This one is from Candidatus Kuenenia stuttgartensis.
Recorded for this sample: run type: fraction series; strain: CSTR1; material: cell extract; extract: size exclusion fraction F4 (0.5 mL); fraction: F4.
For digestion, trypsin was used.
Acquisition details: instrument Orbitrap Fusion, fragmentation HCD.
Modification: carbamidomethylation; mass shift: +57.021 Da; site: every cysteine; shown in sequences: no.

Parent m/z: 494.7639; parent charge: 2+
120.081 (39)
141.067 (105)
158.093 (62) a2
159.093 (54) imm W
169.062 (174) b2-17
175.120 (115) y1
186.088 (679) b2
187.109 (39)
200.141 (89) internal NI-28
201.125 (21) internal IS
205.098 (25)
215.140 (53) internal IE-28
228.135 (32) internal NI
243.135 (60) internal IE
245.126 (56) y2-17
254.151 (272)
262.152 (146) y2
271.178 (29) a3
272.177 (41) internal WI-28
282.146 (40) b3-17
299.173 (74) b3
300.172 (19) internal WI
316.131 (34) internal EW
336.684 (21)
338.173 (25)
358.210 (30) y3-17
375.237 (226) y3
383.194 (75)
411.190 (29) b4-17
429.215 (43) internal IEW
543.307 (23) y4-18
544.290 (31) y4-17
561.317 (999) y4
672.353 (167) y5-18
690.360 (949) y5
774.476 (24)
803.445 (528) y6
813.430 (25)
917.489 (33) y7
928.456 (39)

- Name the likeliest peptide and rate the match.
  ANIEWISR (confidence 99%)

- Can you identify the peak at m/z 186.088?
  m/z 186.088 is assigned as b2, that is, the first 2 residues (AN), charge 1+.

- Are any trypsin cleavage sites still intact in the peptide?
  No, none.